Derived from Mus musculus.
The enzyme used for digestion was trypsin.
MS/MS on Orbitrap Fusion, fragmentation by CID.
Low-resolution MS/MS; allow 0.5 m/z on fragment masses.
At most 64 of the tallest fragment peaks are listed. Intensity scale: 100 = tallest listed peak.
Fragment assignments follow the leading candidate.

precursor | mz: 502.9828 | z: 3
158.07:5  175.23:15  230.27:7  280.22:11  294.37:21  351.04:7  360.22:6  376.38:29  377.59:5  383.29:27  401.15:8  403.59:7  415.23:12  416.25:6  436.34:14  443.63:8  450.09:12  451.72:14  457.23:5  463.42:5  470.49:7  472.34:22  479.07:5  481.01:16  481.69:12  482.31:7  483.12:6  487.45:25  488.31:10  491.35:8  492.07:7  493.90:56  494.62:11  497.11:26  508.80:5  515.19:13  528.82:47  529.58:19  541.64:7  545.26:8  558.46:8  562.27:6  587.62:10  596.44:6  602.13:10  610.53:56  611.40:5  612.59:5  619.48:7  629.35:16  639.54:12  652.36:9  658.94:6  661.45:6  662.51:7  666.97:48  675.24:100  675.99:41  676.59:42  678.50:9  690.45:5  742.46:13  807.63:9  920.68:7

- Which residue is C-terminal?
  Arginine, R.

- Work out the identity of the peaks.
  610.53 b6++
666.97 b7++
528.82 b5++
497.11 precursor-H2O+++
472.34 b4++
294.37 b1++
175.23 y1+
415.23 b3++
587.62 b1+
678.50 y5+
807.63 y6+
920.68 y7+
158.07 y1-NH3+

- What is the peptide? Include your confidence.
  (+229.16)-K(+229.16)IENIYLR (high, 98%)